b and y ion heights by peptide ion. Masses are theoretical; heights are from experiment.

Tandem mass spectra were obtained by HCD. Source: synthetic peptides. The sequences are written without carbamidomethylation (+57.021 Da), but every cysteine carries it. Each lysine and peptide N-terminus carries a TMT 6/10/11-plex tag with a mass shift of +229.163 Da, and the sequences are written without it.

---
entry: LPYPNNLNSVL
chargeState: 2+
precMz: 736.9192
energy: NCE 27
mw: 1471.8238
moz: [132.102,231.170,318.202,343.254,432.245,440.307,603.370,700.423,814.466,870.468,928.509,1041.593,1130.584,1155.636,1242.668]
relInt: [1,14,3,25,2,2,100,2,16,8,34,28,2,10,10]
assignment: ["y1","y2","y3","b1","y4","b2","b3","b4","b5","y8","b6","b7","y10","b8","b9"]

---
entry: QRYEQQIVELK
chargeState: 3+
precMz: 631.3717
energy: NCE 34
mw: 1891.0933
moz: [245.184,257.669,339.200,358.229,359.239,376.276,403.722,467.751,489.360,514.330,531.780,588.322,618.402,637.856,702.378,717.471,758.920,767.943,806.436,830.555,934.494,958.613,1062.553,1086.672,1175.637,1274.705,1403.748]
relInt: [1,8,2,4,2,45,27,19,46,2,100,62,63,39,33,52,6,4,4,11,4,3,7,2,3,2,2]
assignment: ["y2++","b2++","b3++","b1","y4++","y1","b4++","b5++","y2","b2","b6++","b7++","y3","b8++","b9++","y4","b10++","y10++","b4","y5","b5","y6","b6","y7","b7","b8","b9"]

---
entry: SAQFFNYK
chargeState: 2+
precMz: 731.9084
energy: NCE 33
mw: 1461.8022
moz: [317.202,376.276,388.239,516.298,539.339,653.382,663.366,800.450,810.435,924.478,947.519,1075.577,1087.541,1146.615]
relInt: [77,88,71,100,53,61,62,58,37,34,44,23,20,24]
assignment: ["b1","y1","b2","b3","y2","y3","b4","y4","b5","b6","y5","y6","b7","y7"]